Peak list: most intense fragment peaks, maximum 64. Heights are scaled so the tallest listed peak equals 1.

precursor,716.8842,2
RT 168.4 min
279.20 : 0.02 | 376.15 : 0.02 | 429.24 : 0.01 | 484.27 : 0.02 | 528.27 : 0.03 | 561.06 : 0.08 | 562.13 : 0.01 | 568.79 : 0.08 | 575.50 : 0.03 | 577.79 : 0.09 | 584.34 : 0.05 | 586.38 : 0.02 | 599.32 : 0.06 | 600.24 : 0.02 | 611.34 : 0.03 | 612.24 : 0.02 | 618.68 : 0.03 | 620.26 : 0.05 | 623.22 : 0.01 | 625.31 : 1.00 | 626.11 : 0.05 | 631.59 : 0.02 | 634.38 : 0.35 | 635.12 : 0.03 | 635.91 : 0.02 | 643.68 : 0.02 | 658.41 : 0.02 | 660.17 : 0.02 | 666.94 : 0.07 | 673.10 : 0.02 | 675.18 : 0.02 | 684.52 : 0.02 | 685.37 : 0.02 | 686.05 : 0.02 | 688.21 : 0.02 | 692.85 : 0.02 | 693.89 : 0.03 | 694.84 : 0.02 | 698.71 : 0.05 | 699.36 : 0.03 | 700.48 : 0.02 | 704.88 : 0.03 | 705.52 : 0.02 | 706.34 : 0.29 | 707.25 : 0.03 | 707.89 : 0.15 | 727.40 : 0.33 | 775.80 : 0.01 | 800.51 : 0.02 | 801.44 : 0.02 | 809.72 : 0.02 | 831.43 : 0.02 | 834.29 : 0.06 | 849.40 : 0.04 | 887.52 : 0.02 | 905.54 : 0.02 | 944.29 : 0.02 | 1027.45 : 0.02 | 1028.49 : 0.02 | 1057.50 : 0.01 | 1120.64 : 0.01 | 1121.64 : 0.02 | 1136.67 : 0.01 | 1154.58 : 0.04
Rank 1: (tmt)-AQVAQPGGDTIF - moderate
Measured neutral mass: 1431.754 Da
Ion assignments: 727.40 b5 | 706.34 y7 | 707.89 p-H2O++ | 834.29 y8 | 599.32 b4 | 1154.58 b10 | 699.36 a5 | 528.27 b3 | 707.25 y7 isotope | 905.54 y9 | 688.21 y7-H2O | 600.24 b4 isotope

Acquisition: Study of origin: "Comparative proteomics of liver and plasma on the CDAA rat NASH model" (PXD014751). Sample: Rattus norvegicus. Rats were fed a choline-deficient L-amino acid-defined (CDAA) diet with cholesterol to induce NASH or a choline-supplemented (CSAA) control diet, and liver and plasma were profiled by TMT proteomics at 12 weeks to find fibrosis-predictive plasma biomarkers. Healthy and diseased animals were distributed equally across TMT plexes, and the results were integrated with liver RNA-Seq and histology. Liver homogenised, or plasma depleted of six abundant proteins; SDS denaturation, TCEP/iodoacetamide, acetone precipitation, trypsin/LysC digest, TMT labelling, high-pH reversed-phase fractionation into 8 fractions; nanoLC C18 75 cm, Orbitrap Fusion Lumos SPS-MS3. Experimental condition: strain: Han Wistar (RjHan:WI); time: 12 weeks on diet; diet: CDAA and CSAA animals mixed in one TMT plex. Cleaved with trypsin. MS2 spectra: CID, acquired on Orbitrap Fusion Lumos. Fragment masses are of low resolution, good to about 0.5 m/z.